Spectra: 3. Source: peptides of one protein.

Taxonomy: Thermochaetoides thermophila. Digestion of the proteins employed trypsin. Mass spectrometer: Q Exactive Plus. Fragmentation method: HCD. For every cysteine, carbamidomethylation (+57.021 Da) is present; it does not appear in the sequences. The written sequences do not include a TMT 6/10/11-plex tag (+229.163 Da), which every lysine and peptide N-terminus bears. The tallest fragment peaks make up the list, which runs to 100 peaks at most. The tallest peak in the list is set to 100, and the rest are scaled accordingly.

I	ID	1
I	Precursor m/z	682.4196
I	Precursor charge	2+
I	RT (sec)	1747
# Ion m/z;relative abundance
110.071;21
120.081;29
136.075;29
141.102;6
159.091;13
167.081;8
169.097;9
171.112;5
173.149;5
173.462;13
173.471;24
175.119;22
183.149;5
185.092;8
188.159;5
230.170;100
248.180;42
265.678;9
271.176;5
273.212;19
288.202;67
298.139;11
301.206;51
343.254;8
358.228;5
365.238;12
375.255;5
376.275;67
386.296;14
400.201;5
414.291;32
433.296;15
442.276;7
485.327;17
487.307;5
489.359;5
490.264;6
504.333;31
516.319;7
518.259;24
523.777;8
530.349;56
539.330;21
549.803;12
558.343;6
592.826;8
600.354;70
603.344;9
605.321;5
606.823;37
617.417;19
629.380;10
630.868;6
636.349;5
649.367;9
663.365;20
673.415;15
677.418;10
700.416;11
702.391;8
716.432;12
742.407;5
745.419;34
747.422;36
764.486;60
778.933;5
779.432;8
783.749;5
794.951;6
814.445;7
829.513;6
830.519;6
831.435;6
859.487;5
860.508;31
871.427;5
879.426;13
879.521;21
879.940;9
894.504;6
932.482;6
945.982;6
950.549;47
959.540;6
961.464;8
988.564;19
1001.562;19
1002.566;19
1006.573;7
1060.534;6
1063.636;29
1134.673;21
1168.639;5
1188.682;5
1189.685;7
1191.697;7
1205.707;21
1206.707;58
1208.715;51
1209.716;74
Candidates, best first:
#1 AIAN[Deamidated]FLQK [confident]
Fragment annotation: y1 at 376.275 | y2 at 504.333 | y3 at 617.417 | y4 at 764.486 | y6 at 950.549 | y7 at 1063.636 | b1 at 301.206 | b2 at 414.291 | b3 at 485.327 | b4 at 600.354 | b5 at 747.422 | b6 at 860.508 | b7 at 988.564 | y2-NH3 at 487.307 | a1 at 273.212 | a2 at 386.296 | p-H2O++ at 673.415 | Imm-F at 120.081 | intact tag at 230.170

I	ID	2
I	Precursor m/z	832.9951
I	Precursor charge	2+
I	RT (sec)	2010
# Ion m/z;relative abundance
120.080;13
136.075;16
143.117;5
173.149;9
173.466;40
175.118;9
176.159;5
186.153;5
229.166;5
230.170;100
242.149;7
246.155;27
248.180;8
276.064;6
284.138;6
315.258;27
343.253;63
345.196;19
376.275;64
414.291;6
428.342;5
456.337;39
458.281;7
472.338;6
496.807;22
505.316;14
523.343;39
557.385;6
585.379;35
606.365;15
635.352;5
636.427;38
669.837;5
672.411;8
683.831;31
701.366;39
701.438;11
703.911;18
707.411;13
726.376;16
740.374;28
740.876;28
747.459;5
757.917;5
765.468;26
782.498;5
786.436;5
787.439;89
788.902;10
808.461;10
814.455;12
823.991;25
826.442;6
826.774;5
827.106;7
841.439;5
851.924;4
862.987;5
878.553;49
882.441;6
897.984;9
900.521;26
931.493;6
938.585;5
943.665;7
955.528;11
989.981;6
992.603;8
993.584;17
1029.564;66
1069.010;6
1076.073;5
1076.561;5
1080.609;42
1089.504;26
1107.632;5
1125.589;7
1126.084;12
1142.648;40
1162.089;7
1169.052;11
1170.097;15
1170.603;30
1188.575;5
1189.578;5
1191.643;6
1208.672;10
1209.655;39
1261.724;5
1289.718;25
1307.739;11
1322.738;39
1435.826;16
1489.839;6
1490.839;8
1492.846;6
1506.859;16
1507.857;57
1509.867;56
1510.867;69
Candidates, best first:
#1 LLESDIELFK [confident]
Fragment annotation: y1 at 376.275 | y2 at 523.343 | y3 at 636.427 | y4 at 765.468 | y5 at 878.553 | y6 at 993.584 | y7 at 1080.609 | y8 at 1209.655 | y9 at 1322.738 | b1 at 343.253 | b2 at 456.337 | b3 at 585.379 | b4 at 672.411 | b5 at 787.439 | b6 at 900.521 | b7 at 1029.564 | b8 at 1142.648 | b9 at 1289.718 | y4-H2O at 747.459 | y8-H2O at 1191.643 | a1 at 315.258 | a2 at 428.342 | a3 at 557.385 | a9 at 1261.724 | p-H2O++ at 823.991 | Imm-F at 120.080 | intact tag at 230.170

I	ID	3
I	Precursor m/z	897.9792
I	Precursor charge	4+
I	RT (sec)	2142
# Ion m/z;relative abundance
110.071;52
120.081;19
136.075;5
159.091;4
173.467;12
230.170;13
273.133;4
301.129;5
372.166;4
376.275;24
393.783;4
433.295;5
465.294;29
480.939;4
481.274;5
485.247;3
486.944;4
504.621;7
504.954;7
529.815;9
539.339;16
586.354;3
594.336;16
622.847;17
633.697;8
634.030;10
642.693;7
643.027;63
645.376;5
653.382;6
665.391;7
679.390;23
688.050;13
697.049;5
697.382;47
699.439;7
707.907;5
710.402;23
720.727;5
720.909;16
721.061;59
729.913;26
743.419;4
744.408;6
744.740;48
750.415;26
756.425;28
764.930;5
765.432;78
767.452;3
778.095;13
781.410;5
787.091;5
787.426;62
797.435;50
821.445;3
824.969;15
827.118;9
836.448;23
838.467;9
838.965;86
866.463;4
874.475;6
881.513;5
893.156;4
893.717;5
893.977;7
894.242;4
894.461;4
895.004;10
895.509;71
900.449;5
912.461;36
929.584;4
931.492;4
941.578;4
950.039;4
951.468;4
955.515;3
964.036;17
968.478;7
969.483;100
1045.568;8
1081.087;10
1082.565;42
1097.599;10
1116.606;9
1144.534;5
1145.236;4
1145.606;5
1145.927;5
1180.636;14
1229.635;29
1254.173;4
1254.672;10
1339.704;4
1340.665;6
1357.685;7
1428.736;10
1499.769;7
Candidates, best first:
#1 KAGVDEEGLTAFLHYAAQFLGN[Deamidated]SGNYK [confident]
Fragment annotation: y1 at 376.275 | y2 at 539.339 | y3 at 653.382 | y4 at 710.402 | y5 at 797.435 | y6 at 912.461 | y7 at 969.483 | y7++ at 485.247 | y8 at 1082.565 | y9 at 1229.635 | y10 at 1357.685 | y11 at 1428.736 | y12 at 1499.769 | y14++ at 900.449 | b5 at 929.584 | b5++ at 465.294 | b6++ at 529.815 | b7++ at 594.336 | b8++ at 622.847 | b9++ at 679.390 | b10++ at 729.913 | b11++ at 765.432 | b12++ at 838.965 | b13++ at 895.509 | b14++ at 964.036 | b14+++ at 643.027 | b15++ at 1045.568 | b15+++ at 697.382 | b16++ at 1081.087 | b16+++ at 721.061 | b17++ at 1116.606 | b17+++ at 744.740 | b18++ at 1180.636 | b18+++ at 787.426 | b19++ at 1254.173 | b19+++ at 836.448 | b21+++ at 893.156 | b22+++ at 931.492 | y7-H2O at 951.468 | y10-NH3 at 1340.665 | b10-H2O++ at 720.909 | b11-H2O++ at 756.425 | b14-NH3++ at 955.515 | p-NH3++++ at 893.717 | int(HY-CO) at 273.133 | int(HY) at 301.129 | int(HYA) at 372.166 | Imm-H at 110.071 | Imm-F at 120.081 | Imm-Y at 136.075 | intact tag at 230.170 | b19++ M+1 at 1254.672

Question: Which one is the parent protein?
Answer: Dipeptidyl peptidase 3 (CTHT_0009590, G0S0D1, Chaetomium thermophilum).

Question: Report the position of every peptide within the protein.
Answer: KAGVDEEGLTAFLHYAAQFLGNSGNYK (83-109), LLESDIELFK (424-433), AIANFLQK (619-626).

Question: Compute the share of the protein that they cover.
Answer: 45/717 residues (6%).